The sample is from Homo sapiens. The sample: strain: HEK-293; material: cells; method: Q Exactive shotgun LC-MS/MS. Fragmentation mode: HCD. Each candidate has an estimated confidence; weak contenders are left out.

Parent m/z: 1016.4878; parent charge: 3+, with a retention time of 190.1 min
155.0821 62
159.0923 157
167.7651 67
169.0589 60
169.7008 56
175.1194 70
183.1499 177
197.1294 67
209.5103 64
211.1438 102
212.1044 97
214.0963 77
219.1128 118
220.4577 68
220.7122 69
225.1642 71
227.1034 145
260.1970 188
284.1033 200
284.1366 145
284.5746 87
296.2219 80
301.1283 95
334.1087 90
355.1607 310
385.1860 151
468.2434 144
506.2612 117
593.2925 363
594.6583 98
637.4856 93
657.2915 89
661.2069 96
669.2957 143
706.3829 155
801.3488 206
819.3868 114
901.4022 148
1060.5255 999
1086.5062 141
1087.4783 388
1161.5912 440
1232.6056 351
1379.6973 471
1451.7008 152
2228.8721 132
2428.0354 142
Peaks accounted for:
internal-GP	155.0821
imm. W	159.0923
internal-PL-CO	183.1499
internal-PL	211.1438
internal-NP	212.1044
internal-AF	219.1128
internal-PE	227.1034
y2	260.1970
b2-NH3	284.1033
internal-PW	284.1366
b2	301.1283
internal-SMD	334.1087
internal-PEQ	355.1607
internal-PWT	385.1860
internal-PEQI	468.2434
y4	506.2612
y5	593.2925
y6	706.3829
y9	1060.5255
b9	1086.5062
y10	1161.5912
y11	1232.6056
y12	1379.6973
Peptide call: WNPWTSSNIDEGPLAFATPEQISMDLK
Confidence: 90%
Alternative assignments: nothing close
Calculated monoisotopic mass: 3046.4382 Da
Intensity explained: 66%
Backbone bonds with an ion: 10 of 26
Protein: ATP-dependent RNA helicase A (DHX9, Q08211)
Protein positions: 339-365
Taxon: Homo sapiens
Order not shown by the fragments: W1-N2, P3-I9, D10-A15, P19-Q21, M24-D25, L26-K27